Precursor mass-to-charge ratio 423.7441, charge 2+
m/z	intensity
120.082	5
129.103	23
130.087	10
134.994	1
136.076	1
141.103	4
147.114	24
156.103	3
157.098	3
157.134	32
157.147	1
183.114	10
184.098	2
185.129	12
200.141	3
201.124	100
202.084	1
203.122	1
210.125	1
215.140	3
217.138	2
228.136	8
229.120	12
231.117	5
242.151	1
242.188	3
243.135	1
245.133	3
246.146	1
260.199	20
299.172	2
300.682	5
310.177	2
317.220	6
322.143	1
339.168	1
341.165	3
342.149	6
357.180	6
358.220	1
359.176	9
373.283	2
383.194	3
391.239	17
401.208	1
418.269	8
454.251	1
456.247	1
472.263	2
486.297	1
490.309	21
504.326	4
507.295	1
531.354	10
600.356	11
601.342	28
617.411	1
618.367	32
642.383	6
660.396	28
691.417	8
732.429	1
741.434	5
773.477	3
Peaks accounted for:
147.114	y1
260.199	y2
391.239	y3
490.309	y4
618.367	y5
229.120	b2
357.180	b3
456.247	b4
129.103	y1-H2O
130.087	y1-NH3
242.188	y2-H2O
601.342	y5-NH3
339.168	b3-H2O
201.124	a2
200.141	int. QV-CO
203.122	int. VM-CO
217.138	int. ML-CO
228.136	int. QV
231.117	int. VM
242.151	int. LQ
245.133	int. ML
359.176	int. QVM
472.263	int. LQVM
Possible sequences:
  DLQVMLK - likely, 70%
  DIQVMLK - long shot, 30%
Neutral mass: 845.474 Da

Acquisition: Source organism: Homo sapiens. Protease for the digest: trypsin. Note that fragmentation was by HCD.